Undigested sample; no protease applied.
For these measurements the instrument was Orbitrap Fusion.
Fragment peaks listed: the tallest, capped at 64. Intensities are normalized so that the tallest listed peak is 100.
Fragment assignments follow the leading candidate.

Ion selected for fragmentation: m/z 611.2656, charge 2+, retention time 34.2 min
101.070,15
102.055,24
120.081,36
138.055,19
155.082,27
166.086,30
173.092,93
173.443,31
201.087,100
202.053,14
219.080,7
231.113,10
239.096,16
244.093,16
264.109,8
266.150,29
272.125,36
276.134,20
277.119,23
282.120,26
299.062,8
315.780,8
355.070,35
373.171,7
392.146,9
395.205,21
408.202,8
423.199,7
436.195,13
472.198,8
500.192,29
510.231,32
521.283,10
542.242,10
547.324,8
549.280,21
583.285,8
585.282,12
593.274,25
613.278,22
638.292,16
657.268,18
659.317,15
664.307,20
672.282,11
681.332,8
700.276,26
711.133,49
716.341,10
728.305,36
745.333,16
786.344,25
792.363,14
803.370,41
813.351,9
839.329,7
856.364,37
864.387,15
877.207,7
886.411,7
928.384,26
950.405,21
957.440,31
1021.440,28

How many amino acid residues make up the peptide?
The peptide is 11 residues long.

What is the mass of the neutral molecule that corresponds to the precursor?
1220.517 Da = 2 × (m/z − 1.00728).

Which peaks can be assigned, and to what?
166.086 -> y1; 659.317 -> y5; 716.341 -> y6; 803.370 -> y7; 950.405 -> y8; 1021.440 -> y9; 201.087 -> b2; 272.125 -> b3; 700.276 -> b7; 813.351 -> b8; 928.384 -> b9; 276.134 -> y2-H2O; 277.119 -> y2-NH3; 392.146 -> y3-NH3; 786.344 -> y7-NH3; 886.411 -> y8-CH4SO; 957.440 -> y9-CH4SO; 864.387 -> b9-CH4SO; 173.092 -> a2; 672.282 -> a7; 264.109 -> int. SGH-H2O; 282.120 -> int. SGH; 395.205 -> int. SGHI; 423.199 -> int. GHID; 101.070 -> imm Q; 102.055 -> imm E; 120.081 -> imm F

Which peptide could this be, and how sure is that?
AEAM(+15.99)SGHIDQF (0.99)

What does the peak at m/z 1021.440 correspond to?
The peak at m/z 1021.440 belongs to y9, i.e. the last 9 residues (AMSGHIDQF), charge 1+.

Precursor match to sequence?
The m/z calculates to 611.2639, so the error is +2.8 ppm.

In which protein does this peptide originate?
Cytoskeleton-associated protein 5 (CKAP5, Q14008), residues 1574 to 1584.